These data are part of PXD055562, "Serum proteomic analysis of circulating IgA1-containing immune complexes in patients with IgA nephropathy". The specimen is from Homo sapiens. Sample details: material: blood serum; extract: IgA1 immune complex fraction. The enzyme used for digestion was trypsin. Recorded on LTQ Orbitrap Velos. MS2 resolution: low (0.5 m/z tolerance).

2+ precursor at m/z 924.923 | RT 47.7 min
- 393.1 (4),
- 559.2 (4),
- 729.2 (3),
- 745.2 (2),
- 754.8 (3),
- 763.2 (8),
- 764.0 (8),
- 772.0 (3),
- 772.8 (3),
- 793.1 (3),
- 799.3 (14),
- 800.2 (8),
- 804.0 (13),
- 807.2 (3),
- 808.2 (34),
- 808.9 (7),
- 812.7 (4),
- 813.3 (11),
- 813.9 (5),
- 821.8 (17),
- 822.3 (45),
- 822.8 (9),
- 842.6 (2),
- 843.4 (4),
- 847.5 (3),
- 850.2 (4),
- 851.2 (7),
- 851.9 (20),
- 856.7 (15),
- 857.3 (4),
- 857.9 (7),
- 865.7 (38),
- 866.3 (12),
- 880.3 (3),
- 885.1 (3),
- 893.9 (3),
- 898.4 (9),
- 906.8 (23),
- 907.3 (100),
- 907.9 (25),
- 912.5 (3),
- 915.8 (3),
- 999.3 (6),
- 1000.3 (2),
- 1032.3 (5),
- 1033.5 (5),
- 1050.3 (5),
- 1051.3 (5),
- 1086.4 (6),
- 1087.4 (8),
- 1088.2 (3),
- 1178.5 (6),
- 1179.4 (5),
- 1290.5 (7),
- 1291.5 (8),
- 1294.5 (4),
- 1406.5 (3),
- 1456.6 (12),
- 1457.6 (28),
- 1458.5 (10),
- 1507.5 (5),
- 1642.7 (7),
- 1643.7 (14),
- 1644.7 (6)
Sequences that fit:
  GWVTDGFSSLKDYWST (very strong)
Mods: none; Molecular formula: C86H117N19O27; Explained intensity: 25%; Bonds covered: 9 of 15; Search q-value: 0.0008; Protein: Apolipoprotein C-III (APOC3, P02656); Protein's organism: Homo sapiens; Precursor neutral mass: 1847.831 Da; Order not shown by the fragments: G1-D5, G6-F7, D12-Y13
Peak assignments:
ion	m/z
y(3)+	393.1
y(6)+	799.3
y(7)+	912.5
y(8)+	999.3
y(9)+	1086.4
y(11)+	1290.5
b(5)+	559.2
b(7)+	763.2
b(8)+	850.2
b(10)+	1050.3
b(11)+	1178.5
b(13)+	1456.6
b(14)+	1642.7
b(14)++	821.8
b(15)++	865.7
b(7)-H2O+	745.2
b(10)-H2O+	1032.3
y(6)+ isotope	800.2
y(8)+ isotope	1000.3
b(11)+ isotope	1179.4